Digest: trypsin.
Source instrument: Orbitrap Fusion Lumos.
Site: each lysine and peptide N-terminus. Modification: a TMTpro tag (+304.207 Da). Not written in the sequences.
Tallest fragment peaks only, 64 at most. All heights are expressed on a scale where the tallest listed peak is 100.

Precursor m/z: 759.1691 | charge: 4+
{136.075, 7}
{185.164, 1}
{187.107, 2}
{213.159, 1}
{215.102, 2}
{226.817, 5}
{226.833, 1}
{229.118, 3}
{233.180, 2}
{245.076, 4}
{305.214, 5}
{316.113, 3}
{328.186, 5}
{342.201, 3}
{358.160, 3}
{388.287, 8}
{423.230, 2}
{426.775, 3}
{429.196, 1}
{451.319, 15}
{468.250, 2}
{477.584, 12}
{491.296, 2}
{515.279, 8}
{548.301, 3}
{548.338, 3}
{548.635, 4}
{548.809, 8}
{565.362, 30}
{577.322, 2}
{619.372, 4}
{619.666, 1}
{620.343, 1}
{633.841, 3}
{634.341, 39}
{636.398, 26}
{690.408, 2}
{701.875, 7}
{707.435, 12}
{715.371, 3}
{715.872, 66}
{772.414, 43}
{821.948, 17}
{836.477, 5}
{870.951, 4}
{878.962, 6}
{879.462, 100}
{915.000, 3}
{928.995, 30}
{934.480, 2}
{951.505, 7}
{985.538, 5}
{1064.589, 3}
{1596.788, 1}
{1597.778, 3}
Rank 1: KDEDGNYLVDVILDEAANK [high]
Modified residues: only the fixed ones
Monoisotopic mass: 3032.6488 Da
Error: -0.5 ppm
Share of listed intensity explained: 86%
Cleavages seen: 17 of 18
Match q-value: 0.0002
Precursor neutral mass: 3032.647 Da
Order not fixed by the main ion series: K1-D2
Assigned peaks: {"136.075": "Imm-Y", "185.164": "internal LV-28", "187.107": "internal VD-28", "213.159": "internal LV", "215.102": "internal VD", "229.118": "internal LD", "245.076": "internal DE", "305.214": "tag ion", "316.113": "internal DEA", "328.186": "internal LVD", "342.201": "internal ILD", "358.160": "internal LDE", "426.775": "b2^2", "429.196": "internal LDEA", "451.319": "y1", "491.296": "b3^2", "548.338": "y2-17", "548.809": "b4^2", "565.362": "y2", "577.322": "b5^2", "619.372": "y3-17", "634.341": "b6^2", "636.398": "y3", "690.408": "y4-17", "707.435": "y4", "715.872": "b7^2", "772.414": "b8^2", "821.948": "b9^2", "836.477": "y5", "870.951": "b10-17^2", "879.462": "b10^2", "928.995": "b11^2", "934.480": "y6-17", "951.505": "y6", "985.538": "b12^2", "1064.589": "y7"}